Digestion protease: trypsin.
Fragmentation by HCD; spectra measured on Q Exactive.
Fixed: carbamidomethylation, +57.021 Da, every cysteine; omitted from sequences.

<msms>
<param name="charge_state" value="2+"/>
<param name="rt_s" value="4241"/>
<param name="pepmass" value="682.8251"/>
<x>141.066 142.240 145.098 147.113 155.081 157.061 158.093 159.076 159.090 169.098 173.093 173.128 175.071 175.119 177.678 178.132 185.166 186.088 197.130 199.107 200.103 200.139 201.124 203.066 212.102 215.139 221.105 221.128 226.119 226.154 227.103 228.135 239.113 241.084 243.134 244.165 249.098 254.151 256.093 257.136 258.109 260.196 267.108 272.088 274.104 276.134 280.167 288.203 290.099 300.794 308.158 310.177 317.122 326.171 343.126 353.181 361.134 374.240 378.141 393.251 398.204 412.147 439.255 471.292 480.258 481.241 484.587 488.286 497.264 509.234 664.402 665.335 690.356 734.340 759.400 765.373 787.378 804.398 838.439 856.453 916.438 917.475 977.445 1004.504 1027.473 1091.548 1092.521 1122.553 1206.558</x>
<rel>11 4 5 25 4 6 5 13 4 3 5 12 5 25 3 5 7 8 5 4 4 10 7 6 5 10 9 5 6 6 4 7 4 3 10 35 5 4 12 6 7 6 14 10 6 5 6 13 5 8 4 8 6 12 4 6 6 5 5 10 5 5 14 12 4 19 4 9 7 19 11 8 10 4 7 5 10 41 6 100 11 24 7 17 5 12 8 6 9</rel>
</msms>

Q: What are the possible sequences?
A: ASDSSINW[+15.9949]NNLK, good, 90%

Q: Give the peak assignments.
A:
804.398: y6
147.113: y1
917.475: y7
1004.504: y8
159.076: b2
1091.548: y9
256.093: b3-18
141.066: b2-18
787.378: y6-17
690.356: y5
272.088: int. SDS-18
488.286: y4
1206.558: y10
260.196: y2
274.104: b3
361.134: b4
290.099: int. SDS
374.240: y3
343.126: b4-18
159.090: immonium W

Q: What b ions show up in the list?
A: b2, b3 and b4.

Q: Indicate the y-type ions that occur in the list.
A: y1, y2, y3, y4, y5, y6, y7, y8, y9 and y10.